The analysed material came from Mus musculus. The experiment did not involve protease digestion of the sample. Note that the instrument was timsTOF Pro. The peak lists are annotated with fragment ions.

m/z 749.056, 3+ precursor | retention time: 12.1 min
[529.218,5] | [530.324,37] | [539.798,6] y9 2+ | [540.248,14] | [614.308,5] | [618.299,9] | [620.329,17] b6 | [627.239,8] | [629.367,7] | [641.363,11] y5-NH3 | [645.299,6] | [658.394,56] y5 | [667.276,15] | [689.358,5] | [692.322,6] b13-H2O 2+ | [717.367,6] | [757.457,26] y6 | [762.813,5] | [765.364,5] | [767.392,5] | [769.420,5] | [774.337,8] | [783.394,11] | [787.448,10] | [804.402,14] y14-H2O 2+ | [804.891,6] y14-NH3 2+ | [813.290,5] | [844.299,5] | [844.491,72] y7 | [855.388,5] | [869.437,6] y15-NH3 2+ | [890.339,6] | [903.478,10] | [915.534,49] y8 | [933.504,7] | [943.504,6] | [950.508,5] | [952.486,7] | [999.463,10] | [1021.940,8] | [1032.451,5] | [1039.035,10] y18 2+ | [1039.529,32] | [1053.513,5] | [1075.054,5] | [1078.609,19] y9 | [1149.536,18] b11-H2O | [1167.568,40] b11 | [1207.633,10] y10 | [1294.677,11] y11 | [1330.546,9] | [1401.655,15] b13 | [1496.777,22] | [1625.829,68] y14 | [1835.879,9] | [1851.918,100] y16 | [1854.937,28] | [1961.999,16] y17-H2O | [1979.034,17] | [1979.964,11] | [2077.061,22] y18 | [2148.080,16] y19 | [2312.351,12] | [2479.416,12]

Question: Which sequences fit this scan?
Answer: PAPKPEPSFSEYASVQVQRK
Conf.: confident, 99%
Alternative assignments: none close

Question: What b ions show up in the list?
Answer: b6, b11 and b13.